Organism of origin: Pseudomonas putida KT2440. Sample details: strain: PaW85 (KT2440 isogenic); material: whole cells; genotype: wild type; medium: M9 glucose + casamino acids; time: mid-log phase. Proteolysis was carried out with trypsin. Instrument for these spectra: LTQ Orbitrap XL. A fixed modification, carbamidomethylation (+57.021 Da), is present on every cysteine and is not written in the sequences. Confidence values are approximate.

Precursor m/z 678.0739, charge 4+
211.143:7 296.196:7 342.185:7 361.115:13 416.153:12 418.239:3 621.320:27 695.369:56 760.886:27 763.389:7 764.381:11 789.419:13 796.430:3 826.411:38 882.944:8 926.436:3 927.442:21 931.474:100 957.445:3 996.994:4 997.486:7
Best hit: AVMNDWMPLMMPGRPADQHIAATR [90%]
Theoretical neutral mass: 2708.2808 Da
Precursor error: -5.3 ppm
Backbone bonds with an ion: 8 of 23
Measured neutral mass: 2708.266 Da
Order not shown by the fragments: A1-W6, P12-D17, Q18-I20, A21-R24
Fragment annotation:
- 211.143: PL internal
- 342.185: MPL internal
- 361.115: MND internal
- 416.153: NDW internal
- 418.239: y4
- 621.320: y17^3
- 695.369: y13^2
- 760.886: y14^2
- 796.430: y7
- 826.411: y15^2
- 882.944: y16^2
- 931.474: y17^2
- 996.994: y18^2